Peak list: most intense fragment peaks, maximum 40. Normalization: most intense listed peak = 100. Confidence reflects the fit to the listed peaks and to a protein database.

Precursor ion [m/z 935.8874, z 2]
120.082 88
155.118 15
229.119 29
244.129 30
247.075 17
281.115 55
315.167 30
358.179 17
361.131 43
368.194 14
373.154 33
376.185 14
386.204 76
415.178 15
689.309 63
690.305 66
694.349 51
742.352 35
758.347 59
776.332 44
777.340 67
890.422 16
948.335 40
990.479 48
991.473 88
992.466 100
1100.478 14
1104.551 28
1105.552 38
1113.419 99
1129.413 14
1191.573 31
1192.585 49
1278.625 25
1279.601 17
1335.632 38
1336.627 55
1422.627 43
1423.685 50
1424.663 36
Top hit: KDAAPAGM(ox)PGGMGGMGGMDF
Match confidence: toss-up, 60%
Other possibilities: KDAAPAGMPGGM(ox)GGMGGMDF, long shot, 20%; something unlisted, long shot, 20%
Positional isomers that this scan does not fully resolve.
Neutral mass: 1869.760 Da
What each peak is for the leading candidate: y2 (281.115), y12 (1113.419), b2 (244.129), b3 (315.167), b4 (386.204), b8 (758.347), b12 (1100.478), b4-H2O (368.194), b8-CH4SO (694.349), internal-PAGM(ox) (373.154), Imm-F (120.082)

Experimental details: Species sampled: Brucella abortus. Conditions of this sample: strain: 104-M; material: cells. The proteins had been digested by trypsin. Note that the instrument was Q Exactive.